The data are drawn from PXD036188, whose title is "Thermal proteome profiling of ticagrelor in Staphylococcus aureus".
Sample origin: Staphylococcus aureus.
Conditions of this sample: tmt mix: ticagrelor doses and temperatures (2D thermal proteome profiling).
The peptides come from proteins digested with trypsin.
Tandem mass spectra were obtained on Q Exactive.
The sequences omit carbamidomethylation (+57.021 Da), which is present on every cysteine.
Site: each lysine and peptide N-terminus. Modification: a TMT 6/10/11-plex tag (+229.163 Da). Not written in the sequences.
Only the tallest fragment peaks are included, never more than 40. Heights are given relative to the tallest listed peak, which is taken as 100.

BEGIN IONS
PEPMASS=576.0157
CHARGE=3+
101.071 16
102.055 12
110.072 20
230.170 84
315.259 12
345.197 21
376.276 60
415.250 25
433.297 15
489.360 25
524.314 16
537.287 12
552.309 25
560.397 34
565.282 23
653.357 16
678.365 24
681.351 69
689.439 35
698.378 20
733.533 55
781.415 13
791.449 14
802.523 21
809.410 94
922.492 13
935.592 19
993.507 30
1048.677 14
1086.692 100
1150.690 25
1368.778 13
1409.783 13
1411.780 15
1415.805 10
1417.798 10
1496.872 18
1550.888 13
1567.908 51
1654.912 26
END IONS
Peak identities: y(1) +K 376.276; y(2) +K 733.533; y(4) +SD 935.592; y(5) +L 1048.677; b(1) +D 345.197; b(3) +GY 565.282; b(4) +L 678.365; b(5) +L 791.449; b(7) +SD 993.507; a(3) 537.287; tag ion 230.170
Likeliest peptide: DGYLLSDKK
Conf.: 0.99
Modified residues: only the fixed ones; Monoisotopic mass: 1725.0281 Da; Share of listed intensity explained: 32%; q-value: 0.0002; Precursor neutral mass: 1725.025 Da; Order taken from the database: G2-Y3, S6-D7